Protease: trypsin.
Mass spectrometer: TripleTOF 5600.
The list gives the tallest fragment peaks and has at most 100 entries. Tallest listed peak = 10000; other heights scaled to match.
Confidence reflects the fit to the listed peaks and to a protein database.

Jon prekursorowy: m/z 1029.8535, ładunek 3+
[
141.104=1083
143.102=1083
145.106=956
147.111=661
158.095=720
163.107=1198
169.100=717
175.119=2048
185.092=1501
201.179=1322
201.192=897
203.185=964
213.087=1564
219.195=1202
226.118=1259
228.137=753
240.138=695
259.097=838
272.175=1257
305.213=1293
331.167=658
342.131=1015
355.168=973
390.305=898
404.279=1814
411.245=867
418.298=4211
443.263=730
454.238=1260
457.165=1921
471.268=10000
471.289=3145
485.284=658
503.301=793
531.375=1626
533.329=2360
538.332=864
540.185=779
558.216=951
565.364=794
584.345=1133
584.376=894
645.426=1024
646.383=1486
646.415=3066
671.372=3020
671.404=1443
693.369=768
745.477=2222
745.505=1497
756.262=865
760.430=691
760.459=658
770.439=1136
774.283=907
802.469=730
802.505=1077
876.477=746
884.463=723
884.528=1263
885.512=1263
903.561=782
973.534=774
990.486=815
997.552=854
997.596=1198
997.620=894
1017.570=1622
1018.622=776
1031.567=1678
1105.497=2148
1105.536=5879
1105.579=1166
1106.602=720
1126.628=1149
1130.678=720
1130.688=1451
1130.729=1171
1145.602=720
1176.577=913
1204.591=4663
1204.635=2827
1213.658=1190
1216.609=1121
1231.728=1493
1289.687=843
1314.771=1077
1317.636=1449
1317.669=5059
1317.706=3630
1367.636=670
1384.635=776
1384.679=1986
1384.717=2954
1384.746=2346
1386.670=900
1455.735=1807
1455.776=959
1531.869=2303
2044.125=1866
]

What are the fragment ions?
175.119 y1 | 471.268 y5 | 584.345 y6 | 671.372 y7 | 770.439 y8 | 997.596 y10 | 1126.628 y11 | 1213.658 y12 | 418.298 b1 | 531.375 b2 | 645.426 b3 | 760.459 b4 | 990.486 b6 | 1105.536 b7 | 1204.591 b8 | 1317.669 b9 | 158.095 y1-NH3 | 454.238 y5-NH3 | 390.305 a1 | 1289.687 a9 | 226.118 int(PGA) | 342.131 int(PDE) | 305.213 intact tag

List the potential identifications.
(+304.21)-LLNDDDDVIPDEDTSELNVSIPGAAR, probability 99%